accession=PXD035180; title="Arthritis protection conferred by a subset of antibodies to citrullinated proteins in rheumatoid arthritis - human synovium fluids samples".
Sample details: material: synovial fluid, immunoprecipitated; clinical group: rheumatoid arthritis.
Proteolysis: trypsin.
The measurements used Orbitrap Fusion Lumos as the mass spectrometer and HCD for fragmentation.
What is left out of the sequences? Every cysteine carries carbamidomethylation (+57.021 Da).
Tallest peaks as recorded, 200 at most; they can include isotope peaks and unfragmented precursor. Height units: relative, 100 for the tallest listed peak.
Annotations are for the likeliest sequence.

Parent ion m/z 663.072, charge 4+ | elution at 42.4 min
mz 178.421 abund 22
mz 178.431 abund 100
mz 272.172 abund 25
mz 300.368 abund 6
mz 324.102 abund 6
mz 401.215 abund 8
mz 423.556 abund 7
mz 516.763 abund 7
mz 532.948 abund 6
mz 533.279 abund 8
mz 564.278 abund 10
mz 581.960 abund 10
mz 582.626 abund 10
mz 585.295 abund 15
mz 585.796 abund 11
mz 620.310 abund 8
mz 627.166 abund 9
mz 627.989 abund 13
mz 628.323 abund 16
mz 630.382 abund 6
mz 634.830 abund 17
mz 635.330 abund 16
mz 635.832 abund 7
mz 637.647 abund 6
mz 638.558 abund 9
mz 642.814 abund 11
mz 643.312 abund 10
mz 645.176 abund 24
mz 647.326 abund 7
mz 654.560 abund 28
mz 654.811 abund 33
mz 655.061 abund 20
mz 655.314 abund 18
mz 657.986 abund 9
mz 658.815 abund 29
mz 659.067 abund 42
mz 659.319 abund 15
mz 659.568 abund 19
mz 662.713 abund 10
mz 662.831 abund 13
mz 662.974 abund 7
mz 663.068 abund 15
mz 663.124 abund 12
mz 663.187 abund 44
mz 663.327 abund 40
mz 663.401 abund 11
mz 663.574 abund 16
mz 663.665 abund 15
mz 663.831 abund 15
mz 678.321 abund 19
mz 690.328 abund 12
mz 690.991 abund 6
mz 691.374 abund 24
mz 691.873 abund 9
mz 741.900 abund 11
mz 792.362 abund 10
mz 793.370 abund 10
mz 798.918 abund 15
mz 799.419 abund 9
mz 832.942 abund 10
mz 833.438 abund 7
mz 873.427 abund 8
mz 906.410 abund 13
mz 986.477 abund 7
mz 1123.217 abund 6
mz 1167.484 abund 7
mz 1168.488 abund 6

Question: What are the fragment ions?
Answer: 659.067 = precursor-NH3 4+ 13C | 658.815 = precursor-NH3 4+ | 272.172 = y2 | 691.374 = b11 2+ | 659.568 = precursor-NH3 4+ 13C3 | 678.321 = y5 | 634.830 = b10 2+ | 635.330 = b10 2+ 13C | 659.319 = precursor-NH3 4+ 13C2 | 798.918 = b13 2+ | 663.068 = precursor 4+ | 585.295 = b9 2+ | 906.410 = y7 | 585.796 = b9 2+ 13C | 741.900 = b12 2+ | 792.362 = y6 | 564.278 = y4 | 581.960 = b14 3+ | 793.370 = y6 13C | 691.873 = b11 2+ 13C | 657.986 = b16 3+ | 799.419 = b13 2+ 13C | 533.279 = b13 3+ 13C | 401.215 = y3 | 423.556 = b10 3+ | 516.763 = b8 2+ | 635.832 = b10 2+ 13C2 | 986.477 = b16 2+ | 1167.484 = y9 | 532.948 = b13 3+ | 1168.488 = y9 13C

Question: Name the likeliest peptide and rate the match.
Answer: RDQTIRFDHVITNM(ox)NNNYEPR
Chance of being right: 99%

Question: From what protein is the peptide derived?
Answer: Complement C1q subcomponent subunit B (C1QB, P02746), residues 136 to 156.